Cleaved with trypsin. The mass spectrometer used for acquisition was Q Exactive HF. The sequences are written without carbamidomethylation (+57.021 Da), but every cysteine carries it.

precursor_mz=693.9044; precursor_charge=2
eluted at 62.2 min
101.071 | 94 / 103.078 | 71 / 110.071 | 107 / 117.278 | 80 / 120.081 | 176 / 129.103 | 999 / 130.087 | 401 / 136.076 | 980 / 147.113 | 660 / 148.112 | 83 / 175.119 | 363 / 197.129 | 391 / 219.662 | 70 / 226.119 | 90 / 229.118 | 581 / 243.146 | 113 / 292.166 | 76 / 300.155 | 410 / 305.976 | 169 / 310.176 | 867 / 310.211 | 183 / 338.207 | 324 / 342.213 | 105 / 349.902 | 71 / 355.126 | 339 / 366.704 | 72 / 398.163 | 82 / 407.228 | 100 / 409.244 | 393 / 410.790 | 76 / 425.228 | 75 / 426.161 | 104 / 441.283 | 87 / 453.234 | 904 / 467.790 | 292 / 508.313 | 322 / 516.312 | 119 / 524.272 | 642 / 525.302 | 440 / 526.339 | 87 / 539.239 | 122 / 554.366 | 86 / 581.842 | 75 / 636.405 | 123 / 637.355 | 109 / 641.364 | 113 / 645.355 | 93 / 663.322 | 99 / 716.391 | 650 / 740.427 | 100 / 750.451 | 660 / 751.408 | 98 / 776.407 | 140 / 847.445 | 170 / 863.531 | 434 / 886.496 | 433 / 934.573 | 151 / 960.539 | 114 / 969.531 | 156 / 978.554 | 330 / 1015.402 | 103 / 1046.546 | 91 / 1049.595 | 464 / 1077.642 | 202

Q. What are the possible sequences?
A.
1. (-17.03)-QIIDAINKVVYK (firm)

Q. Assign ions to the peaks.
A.
ion	m/z
immonium Q	101.071
y1-H2O	129.103
y1-NH3	130.087
immonium Y	136.076
y1	147.113
a2	197.129
ID internal	229.118
NK internal	243.146
y2-H2O	292.166
IDA internal	300.155
y2	310.176
a3	310.211
b3	338.207
NKV internal	342.213
y3	409.244
NKVV internal	441.283
b4	453.234
y8++	467.790
y4	508.313
b5	524.272
y9++	525.302
y10++	581.842
y5	636.405
b6	637.355
y6	750.451
y7	863.531
y8	934.573
b9	978.554
y9	1049.595

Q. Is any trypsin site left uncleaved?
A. missed=1; after K8.

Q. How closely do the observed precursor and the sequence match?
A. The error is +1.7 ppm relative to the theoretical m/z of 693.9032.